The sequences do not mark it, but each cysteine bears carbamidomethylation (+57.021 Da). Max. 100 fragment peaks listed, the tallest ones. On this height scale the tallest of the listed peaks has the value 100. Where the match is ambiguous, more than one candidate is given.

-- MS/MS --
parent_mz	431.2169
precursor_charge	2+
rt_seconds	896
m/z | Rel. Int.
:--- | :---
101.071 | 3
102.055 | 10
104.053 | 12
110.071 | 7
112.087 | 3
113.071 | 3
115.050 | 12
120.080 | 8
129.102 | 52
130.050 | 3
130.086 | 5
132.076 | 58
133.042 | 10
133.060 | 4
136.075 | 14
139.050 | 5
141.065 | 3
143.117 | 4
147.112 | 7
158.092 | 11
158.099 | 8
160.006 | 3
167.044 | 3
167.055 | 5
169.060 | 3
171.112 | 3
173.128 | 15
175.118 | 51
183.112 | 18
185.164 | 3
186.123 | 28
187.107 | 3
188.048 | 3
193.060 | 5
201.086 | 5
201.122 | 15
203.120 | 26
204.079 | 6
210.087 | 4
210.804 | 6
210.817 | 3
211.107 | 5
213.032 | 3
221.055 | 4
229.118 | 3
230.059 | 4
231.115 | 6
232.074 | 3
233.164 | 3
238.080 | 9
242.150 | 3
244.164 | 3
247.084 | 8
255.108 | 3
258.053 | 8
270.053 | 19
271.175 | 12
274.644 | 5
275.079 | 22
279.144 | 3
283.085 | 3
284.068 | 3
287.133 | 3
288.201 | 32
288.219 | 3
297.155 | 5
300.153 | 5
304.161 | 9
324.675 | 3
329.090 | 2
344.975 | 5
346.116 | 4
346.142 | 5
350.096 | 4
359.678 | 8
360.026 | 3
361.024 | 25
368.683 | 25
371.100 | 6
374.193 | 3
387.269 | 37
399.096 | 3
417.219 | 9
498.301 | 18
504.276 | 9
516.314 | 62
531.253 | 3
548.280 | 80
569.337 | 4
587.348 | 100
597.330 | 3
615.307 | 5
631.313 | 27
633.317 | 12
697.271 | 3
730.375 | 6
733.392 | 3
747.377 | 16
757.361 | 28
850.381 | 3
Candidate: NCAEVLR
Estimated confidence: 0.99
Other candidates: nothing close
Molecular formula: C34H60N12O12S
Calculated monoisotopic mass: 860.4174 Da
Marked peaks:
| m/z | ion |
|---|---|
| 175.118 | y1 +R |
| 288.201 | y2 +L |
| 387.269 | y3 +V |
| 516.314 | y4 +E |
| 587.348 | y5 +A |
| 747.377 | y6 +C |
| 374.193 | y6++ |
| 275.079 | b2 +NC |
| 346.116 | b3 +A |
| 158.092 | y1-NH3 |
| 271.175 | y2-NH3 |
| 498.301 | y4-H2O |
| 569.337 | y5-H2O |
| 258.053 | b2-NH3 |
| 329.090 | b3-NH3 |
| 247.084 | a2 |
| 300.153 | internal AEV |
| 102.055 | imm E |
| 112.087 | imm R-NH3 |
| 133.042 | imm C(cam) |

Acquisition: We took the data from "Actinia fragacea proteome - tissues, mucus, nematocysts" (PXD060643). The sample originates from Actinia fragacea. The sample: extract: SDT buffer protein extract, trypsin digest. Cleavage enzyme: trypsin. Data acquired on Q Exactive HF.